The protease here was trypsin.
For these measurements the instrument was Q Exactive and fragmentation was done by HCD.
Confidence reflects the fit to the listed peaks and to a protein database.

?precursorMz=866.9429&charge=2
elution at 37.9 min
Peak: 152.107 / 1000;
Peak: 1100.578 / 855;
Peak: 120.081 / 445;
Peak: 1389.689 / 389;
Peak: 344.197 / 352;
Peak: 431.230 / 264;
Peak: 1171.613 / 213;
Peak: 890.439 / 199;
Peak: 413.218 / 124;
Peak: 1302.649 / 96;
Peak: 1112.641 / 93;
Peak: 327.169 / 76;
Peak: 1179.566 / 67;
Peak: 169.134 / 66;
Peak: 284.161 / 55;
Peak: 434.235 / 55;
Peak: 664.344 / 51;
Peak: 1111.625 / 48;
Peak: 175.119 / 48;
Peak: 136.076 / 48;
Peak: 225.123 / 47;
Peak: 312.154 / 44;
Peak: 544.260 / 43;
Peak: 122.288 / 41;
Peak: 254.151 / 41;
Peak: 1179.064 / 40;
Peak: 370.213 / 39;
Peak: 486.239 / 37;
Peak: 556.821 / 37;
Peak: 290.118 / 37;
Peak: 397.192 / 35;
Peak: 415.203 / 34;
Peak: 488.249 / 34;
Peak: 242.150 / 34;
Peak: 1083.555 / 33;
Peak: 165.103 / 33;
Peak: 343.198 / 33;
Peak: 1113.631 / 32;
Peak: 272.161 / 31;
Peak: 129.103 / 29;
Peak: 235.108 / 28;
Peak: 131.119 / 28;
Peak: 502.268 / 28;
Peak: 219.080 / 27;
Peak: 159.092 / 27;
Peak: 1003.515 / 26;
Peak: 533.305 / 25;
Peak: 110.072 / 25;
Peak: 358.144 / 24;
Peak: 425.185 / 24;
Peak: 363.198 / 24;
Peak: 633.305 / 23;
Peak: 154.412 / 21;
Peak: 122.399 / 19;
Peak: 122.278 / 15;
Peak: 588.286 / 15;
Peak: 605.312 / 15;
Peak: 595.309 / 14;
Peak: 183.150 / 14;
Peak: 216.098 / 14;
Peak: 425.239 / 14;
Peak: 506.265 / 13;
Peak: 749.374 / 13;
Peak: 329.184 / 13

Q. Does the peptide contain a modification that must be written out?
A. Yes. Present: crotonylation on K2.

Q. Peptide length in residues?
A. Peptide length = 15 residues.

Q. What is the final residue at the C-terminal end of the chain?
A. The residue is arginine (R).

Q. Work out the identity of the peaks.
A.
m/z 1100.578: y10
m/z 120.081: imm F
m/z 1389.689: y13
m/z 344.197: b2
m/z 431.230: b3
m/z 1171.613: y11
m/z 890.439: y8
m/z 413.218: b3-18
m/z 1302.649: y12
m/z 327.169: b2-17
m/z 284.161: internal K(cr)S
m/z 434.235: y4
m/z 664.344: y6
m/z 175.119: y1
m/z 544.260: b4-18
m/z 254.151: internal VAT-18
m/z 486.239: internal K(cr)SMA
m/z 290.118: internal SMA
m/z 397.192: internal K(cr)SM-18
m/z 415.203: internal K(cr)SM
m/z 1083.555: y10-17
m/z 272.161: internal VAT
m/z 502.268: y9^2
m/z 219.080: internal SM
m/z 1003.515: y9
m/z 533.305: y5
m/z 358.144: internal PEM
m/z 363.198: y3
m/z 633.305: b5
m/z 605.312: a5

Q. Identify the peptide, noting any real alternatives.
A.
1. FK(cr)SMAPLPEMVATSR, firm

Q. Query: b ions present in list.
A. b2, b3 and b5.